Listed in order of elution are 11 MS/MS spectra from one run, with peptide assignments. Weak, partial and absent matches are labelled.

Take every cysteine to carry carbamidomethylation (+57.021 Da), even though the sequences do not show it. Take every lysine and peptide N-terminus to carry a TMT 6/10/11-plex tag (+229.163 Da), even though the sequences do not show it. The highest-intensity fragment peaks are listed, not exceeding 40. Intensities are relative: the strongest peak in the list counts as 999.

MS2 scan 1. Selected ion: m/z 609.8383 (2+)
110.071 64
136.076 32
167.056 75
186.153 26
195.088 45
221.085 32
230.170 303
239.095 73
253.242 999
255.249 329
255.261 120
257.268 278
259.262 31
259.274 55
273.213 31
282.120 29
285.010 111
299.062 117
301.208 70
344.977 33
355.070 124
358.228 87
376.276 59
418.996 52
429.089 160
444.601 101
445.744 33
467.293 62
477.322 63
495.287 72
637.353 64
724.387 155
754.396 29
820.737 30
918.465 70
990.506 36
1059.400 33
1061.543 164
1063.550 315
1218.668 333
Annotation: y1 (376.276) | y2 (477.322) | y3 (637.353) | y4 (724.387) | y6 (918.465) | b1 (301.208) | b2 (358.228) | b3 (495.287) | a1 (273.213) | a3 (467.293) | precursor (1218.668) | immonium H (110.071) | intact tag (230.170)
Assignment: AGHSCTK
Certainty: almost certain, 99%
PTMs: only the fixed ones; Formula: C45[13C]8H89N13[15N]2O15S

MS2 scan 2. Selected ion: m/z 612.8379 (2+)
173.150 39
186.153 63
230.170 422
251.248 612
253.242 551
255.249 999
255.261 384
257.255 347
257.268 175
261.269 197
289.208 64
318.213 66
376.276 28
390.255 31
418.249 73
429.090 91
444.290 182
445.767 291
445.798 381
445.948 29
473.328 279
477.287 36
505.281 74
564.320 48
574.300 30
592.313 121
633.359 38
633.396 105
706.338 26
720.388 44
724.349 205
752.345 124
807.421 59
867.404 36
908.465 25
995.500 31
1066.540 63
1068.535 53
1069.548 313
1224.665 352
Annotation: y1 (376.276) | y2 (473.328) | y3 (633.359) | y4 (720.388) | y5 (807.421) | y6 (908.465) | b2 (418.249) | b3 (505.281) | b4 (592.313) | b5 (752.345) | b4-H2O (574.300) | a1 (289.208) | a2 (390.255) | a3 (477.287) | a4 (564.320) | a5 (724.349) | precursor (1224.665) | intact tag (230.170)
Assignment: STSSCPK
Certainty: highly likely, 90%
PTMs: only the fixed ones; Formula: C45[13C]8H91N11[15N]2O17S

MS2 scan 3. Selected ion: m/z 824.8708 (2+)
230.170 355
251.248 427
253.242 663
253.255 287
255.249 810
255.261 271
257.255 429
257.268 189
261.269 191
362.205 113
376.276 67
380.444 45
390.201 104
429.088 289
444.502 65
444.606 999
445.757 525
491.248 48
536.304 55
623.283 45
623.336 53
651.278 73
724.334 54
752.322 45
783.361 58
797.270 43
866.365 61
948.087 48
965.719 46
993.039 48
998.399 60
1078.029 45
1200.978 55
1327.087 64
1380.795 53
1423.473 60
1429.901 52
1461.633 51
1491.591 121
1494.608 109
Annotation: y1 (376.276) | y2 (536.304) | y3 (623.336) | y4 (783.361) | b1 (390.201) | b2 (491.248) | b3 (651.278) | b4 (752.322) | b5 (866.365) | a1 (362.205) | a3 (623.283) | a4 (724.334) | intact tag (230.170)
Assignment: CTCTNCSCK
Certainty: highly likely, 90%
PTMs: only the fixed ones; Formula: C57[13C]8H111N17[15N]2O22S4

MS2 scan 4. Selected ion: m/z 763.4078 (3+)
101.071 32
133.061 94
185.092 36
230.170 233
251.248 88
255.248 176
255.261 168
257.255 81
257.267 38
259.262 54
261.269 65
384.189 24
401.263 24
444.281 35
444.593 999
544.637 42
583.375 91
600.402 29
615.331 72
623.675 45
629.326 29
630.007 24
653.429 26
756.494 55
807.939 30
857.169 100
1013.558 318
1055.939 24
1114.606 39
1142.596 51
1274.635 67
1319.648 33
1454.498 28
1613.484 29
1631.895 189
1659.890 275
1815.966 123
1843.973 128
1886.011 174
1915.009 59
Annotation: y1 (133.061) | y6 (629.326) | b3 (600.402) | b7 (1013.558) | b8 (1142.596) | b10 (1659.890) | b12 (1843.973) | b13 (1915.009) | b3-NH3 (583.375) | a8 (1114.606) | a10 (1631.895) | internal PSAQ (384.189) | immonium Q (101.071) | intact tag (230.170)
Assignment: RLTPSNDECKPSAQLN
Certainty: highly likely, 90%
PTMs: only the fixed ones; Formula: C90[13C]8H164N26[15N]2O32S

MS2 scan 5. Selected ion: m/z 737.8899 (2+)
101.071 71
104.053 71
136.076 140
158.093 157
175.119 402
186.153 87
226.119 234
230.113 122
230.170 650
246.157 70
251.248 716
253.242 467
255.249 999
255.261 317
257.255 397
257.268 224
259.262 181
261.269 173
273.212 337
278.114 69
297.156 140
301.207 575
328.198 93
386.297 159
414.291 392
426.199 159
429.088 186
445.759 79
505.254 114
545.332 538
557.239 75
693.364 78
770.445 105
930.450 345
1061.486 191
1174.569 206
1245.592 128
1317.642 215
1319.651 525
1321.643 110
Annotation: y1 (175.119) | y2 (246.157) | y4 (505.254) | y8 (930.450) | y9 (1061.486) | y10 (1174.569) | b1 (301.207) | b2 (414.291) | b3 (545.332) | b5 (770.445) | y1-NH3 (158.093) | a1 (273.212) | a2 (386.297) | internal PQA (297.156) | internal PQAE (426.199) | internal PQAEM (557.239) | immonium Q (101.071) | immonium M (104.053) | intact tag (230.170)
Assignment: AIMPQAEMQAR
Certainty: almost certain, 99%
PTMs: only the fixed ones; Formula: C59[13C]4H108N17[15N]O18S2

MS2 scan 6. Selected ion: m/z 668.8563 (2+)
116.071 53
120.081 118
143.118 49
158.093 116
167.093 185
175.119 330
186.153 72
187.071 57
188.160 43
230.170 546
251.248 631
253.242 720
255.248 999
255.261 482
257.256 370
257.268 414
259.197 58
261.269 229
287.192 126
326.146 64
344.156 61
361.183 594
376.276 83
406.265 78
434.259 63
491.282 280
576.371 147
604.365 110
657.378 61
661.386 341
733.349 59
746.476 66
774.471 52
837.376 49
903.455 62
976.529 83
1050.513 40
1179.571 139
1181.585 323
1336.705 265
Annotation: y1 (175.119) | y3 (361.183) | y7 (733.349) | y9 (903.455) | y10 (1050.513) | b1 (287.192) | b2 (434.259) | b3 (491.282) | b4 (604.365) | b5 (661.386) | b6 (774.471) | b8 (976.529) | y1-NH3 (158.093) | y3-NH3 (344.156) | a1 (259.197) | a2 (406.265) | a4 (576.371) | a6 (746.476) | precursor (1336.705) | immonium F (120.081) | intact tag (230.170)
Assignment: GFGIGISN(+0.98)GER
Certainty: almost certain, 99%
PTMs: deamidation on N8; Formula: C55[13C]4H94N15[15N]O19

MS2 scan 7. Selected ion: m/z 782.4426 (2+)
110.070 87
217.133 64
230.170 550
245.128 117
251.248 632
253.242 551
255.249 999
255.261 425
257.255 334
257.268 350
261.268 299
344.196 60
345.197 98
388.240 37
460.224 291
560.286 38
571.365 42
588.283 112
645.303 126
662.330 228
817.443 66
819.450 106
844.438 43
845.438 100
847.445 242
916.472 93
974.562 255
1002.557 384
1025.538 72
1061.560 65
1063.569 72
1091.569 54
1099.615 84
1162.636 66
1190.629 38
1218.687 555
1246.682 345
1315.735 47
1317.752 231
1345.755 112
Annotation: b1 (345.197) | b2 (460.224) | b3 (588.283) | b4 (645.303) | b5 (1002.557) | b6 (1099.615) | b7 (1246.682) | b8 (1345.755) | a3 (560.286) | a5 (974.562) | a7 (1218.687) | a8 (1317.752) | intact tag (230.170)
Assignment: DDQGKPFVLS
Certainty: almost certain, 99%
PTMs: only the fixed ones; Formula: C65[13C]8H116N14[15N]2O21

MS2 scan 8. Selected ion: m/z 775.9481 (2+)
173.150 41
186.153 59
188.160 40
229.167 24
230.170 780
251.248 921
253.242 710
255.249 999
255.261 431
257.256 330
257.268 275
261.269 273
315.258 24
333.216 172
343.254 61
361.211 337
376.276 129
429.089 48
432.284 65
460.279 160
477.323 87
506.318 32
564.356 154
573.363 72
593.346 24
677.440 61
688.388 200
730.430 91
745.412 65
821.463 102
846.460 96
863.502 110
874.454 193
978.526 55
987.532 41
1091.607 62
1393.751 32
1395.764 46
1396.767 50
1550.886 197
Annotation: y1 (376.276) | y2 (477.323) | y3 (564.356) | y4 (677.440) | y6 (863.502) | y7 (978.526) | y8 (1091.607) | b1 (361.211) | b2 (460.279) | b3 (573.363) | b4 (688.388) | b5 (745.412) | b6 (874.454) | b7 (987.532) | a1 (333.216) | a2 (432.284) | a6 (846.460) | precursor (1550.886) | intact tag (230.170)
Assignment: MVLDGEISTK
Certainty: more likely than not, 75%

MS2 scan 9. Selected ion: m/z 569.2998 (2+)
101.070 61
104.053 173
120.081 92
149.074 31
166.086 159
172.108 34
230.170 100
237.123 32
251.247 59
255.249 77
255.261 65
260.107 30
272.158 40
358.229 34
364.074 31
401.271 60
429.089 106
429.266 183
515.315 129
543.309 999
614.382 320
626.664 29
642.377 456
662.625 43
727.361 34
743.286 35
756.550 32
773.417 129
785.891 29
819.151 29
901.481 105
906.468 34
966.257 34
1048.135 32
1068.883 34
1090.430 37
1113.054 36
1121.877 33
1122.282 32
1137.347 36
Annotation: y1 (166.086) | y2 (237.123) | b2 (358.229) | b3 (429.266) | b4 (543.309) | b5 (642.377) | b6 (773.417) | b7 (901.481) | a3 (401.271) | a4 (515.315) | a5 (614.382) | internal MQ (260.107) | immonium Q (101.070) | immonium M (104.053) | immonium F (120.081) | intact tag (230.170)
Assignment: AGANVMQAF
Certainty: almost certain, 99%
PTMs: only the fixed ones; Formula: C47[13C]4H81N12[15N]O14S

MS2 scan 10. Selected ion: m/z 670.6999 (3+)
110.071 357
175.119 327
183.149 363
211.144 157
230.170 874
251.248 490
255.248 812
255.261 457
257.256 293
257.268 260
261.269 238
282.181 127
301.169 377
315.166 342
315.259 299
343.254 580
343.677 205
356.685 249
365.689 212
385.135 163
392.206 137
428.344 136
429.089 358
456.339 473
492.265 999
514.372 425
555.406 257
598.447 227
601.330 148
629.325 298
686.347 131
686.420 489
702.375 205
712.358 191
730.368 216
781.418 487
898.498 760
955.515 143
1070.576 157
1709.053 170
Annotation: y1 (175.119) | y4 (514.372) | y6 (686.420) | y8 (898.498) | y10 (1070.576) | b2 (492.265) | b3 (629.325) | b3(2+) (315.166) | b4 (730.368) | b4(2+) (365.689) | b4-H2O (712.358) | b4-H2O(2+) (356.685) | a3 (601.330) | a4 (702.375) | internal PLA (282.181) | internal PN(+0.98)GD (385.135) | immonium H (110.071) | intact tag (230.170)
Assignment: FDHTPLATPN(+0.98)GDLLIR
Certainty: almost certain, 98%
PTMs: deamidation on N10; Formula: C88[13C]4H145N22[15N]O27

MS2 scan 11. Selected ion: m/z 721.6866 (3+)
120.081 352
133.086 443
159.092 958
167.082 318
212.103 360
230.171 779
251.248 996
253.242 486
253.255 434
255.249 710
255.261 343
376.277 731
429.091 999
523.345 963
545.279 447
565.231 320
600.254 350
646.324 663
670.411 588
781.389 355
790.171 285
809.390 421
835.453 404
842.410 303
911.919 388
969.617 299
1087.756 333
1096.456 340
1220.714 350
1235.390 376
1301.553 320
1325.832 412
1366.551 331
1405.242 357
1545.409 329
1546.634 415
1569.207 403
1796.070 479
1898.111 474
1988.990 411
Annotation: y1 (376.277) | y2 (523.345) | y3 (670.411) | b3 (545.279) | b4 (646.324) | b5 (809.390) | b8 (1096.456) | immonium F (120.081) | immonium W (159.092) | intact tag (230.171)
Assignment: EEGTYN(+0.98)GDPNWFFK
Certainty: more likely than not, 70%

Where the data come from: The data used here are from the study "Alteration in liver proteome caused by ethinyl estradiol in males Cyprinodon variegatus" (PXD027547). Sample from Cyprinodon variegatus. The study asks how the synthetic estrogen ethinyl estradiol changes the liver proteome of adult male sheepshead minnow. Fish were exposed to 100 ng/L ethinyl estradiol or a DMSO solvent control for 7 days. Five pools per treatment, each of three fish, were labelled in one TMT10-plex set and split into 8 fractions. The sample: run type: fraction series; material: liver; sex: male; TMT mix: 5 ethinyl estradiol 100 ng/L pools and 5 solvent control (DMSO) pools; time: 7 days exposure. Proteolytic enzyme: trypsin. Measurements were performed with LTQ Orbitrap Elite as the instrument.